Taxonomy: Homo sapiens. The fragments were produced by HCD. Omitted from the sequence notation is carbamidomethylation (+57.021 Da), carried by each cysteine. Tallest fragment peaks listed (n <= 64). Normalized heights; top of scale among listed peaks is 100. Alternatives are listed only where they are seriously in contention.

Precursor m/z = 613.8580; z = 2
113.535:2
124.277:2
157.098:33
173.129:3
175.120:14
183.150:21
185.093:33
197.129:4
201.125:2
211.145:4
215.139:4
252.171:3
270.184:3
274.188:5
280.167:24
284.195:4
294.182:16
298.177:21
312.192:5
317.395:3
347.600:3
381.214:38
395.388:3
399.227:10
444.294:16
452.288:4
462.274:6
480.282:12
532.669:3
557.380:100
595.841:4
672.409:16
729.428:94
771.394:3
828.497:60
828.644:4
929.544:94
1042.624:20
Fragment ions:
y(1) +R: 175.120
y(2) +V: 274.188
y(4) +GI: 444.294
y(5) +L: 557.380
y(6) +D: 672.409
y(7) +G: 729.428
y(8) +V: 828.497
y(9) +T: 929.544
y(10) +I: 1042.624
b(2) +SP: 185.093
b(3) +I: 298.177
b(4) +T: 399.227
b(3)-H2O: 280.167
b(4)-H2O: 381.214
b(5)-H2O: 480.282
a(2): 157.098
a(3): 270.184
int. TV-CO: 173.129
int. PI-CO: 183.150
int. IT-H2O: 197.129
int. TV: 201.125
int. PI: 211.145
int. IT: 215.139
int. PIT-H2O: 294.182
int. PIT: 312.192
Best match: SPITVGDLGIVR
Chance of being right: 99%
Modifications: none | Calculated mass: 1225.7030 Da | Precursor error: -1.3 ppm | Matched intensity: 94% | Backbone bonds with an ion: 9 of 11 | Protein: Probable splicing factor YJU2B (YJU2B, P13994) | Organism: Homo sapiens